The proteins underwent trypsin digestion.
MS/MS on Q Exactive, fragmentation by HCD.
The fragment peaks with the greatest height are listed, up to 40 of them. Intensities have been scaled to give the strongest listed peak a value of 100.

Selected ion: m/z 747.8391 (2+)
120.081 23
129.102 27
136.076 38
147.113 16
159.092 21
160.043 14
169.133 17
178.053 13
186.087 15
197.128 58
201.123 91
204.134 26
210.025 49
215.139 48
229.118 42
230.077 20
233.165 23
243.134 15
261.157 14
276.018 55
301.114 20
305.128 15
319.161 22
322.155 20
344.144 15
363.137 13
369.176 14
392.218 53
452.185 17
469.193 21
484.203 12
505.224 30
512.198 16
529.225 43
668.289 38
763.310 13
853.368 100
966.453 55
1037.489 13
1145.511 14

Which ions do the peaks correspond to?
147.113 -> y1 +K, 204.134 -> y2 +G, 319.161 -> y3 +D, 505.224 -> y5 +GE, 668.289 -> y6 +Y, 853.368 -> y8 +GQ, 966.453 -> y9 +L, 1037.489 -> y10 +A, 229.118 -> b2 +DL, 344.144 -> b3 +D, 529.225 -> b5 +NA, 129.102 -> y1-H2O, 512.198 -> b5-NH3, 201.123 -> a2, 186.087 -> int NA, 230.077 -> int DN, 301.114 -> int DNA, 136.076 -> Imm-Y

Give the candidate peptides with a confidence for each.
DLDNALGQYGEDGK (prob. 0.99)

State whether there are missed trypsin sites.
No missed sites.

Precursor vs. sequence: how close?
Computed m/z 747.8390, giving +0.2 ppm error.